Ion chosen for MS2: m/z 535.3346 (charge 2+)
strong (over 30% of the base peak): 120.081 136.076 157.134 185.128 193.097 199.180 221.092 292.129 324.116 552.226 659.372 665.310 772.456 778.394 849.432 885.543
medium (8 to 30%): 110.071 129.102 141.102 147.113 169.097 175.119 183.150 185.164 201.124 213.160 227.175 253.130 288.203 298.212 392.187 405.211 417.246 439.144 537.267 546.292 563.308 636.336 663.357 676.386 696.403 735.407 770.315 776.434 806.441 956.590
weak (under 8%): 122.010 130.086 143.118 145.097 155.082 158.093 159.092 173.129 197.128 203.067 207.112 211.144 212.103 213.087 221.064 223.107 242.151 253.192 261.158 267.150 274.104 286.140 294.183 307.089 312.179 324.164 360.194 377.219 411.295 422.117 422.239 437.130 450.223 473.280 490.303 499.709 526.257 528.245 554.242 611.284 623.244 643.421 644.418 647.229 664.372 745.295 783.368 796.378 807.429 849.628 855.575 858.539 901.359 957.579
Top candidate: LAIILEELR
Confidence: almost certain, 99%
Not ruled out: none
PTMs: none
Chemical formula: C49H88N12O14
Calculated mass: 1068.6543 Da
Precursor mass error: +0.3 ppm
Share of listed intensity explained: 20%
Bonds covered: 7 of 8
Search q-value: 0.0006
Taxon: Rattus norvegicus
Neutral mass: 1068.655 Da
Labelled peaks: 157.134 is a2; 158.093 is y1-NH3; 175.119 is y1; 185.128 is b2; 288.203 is y2; 298.212 is b3; 411.295 is b4; 417.246 is y3; 546.292 is y4; 659.372 is y5; 772.456 is y6; 885.543 is y7

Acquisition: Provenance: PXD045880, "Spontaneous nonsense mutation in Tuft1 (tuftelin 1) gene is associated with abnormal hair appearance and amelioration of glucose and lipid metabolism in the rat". Sample organism: Rattus norvegicus. The sample: strain: BXH6 recombinant inbred; material: liver; genotype: Tuft1 nonsense mutant. The digestion used trypsin. Precursors were fragmented using HCD; instrument: Orbitrap Exploris 480.